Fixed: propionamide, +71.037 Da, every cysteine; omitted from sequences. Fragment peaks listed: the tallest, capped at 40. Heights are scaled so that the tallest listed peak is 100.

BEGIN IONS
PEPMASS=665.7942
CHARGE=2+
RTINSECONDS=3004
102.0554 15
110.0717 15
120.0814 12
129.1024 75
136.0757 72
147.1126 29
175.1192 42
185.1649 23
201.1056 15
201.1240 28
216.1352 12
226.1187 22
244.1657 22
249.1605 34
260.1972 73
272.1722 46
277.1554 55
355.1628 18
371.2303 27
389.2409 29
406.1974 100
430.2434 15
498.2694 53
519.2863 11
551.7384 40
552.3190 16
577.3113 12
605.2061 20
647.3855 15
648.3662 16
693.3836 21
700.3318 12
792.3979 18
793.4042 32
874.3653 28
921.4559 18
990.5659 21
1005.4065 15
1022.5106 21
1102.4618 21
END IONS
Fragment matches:
m/z 498.2694: y4
m/z 272.1722: y2
m/z 175.1192: y1
m/z 551.7384: y9++
m/z 874.3653: y7
m/z 201.1240: a2
m/z 1102.4618: y9
m/z 605.2061: internal PMCSD
m/z 1005.4065: y8
m/z 102.0554: a1
m/z 700.3318: y6
First choice: EVPMCSDPEPR (confident)
Chemical formula: C54H87N15O20S2 | Precursor error: +3.4 ppm | Matched intensity: 27% | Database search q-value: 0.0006 | Species: Homo sapiens | Observed mass: 1329.574 Da | Order not fixed by the main ion series: E1-V2, S6-D7, P8-E9

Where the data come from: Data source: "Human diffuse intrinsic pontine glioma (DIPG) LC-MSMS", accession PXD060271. Sample origin: Homo sapiens. Digestion of the proteins employed trypsin. The spectra come from Q Exactive HF, and fragmentation was by HCD.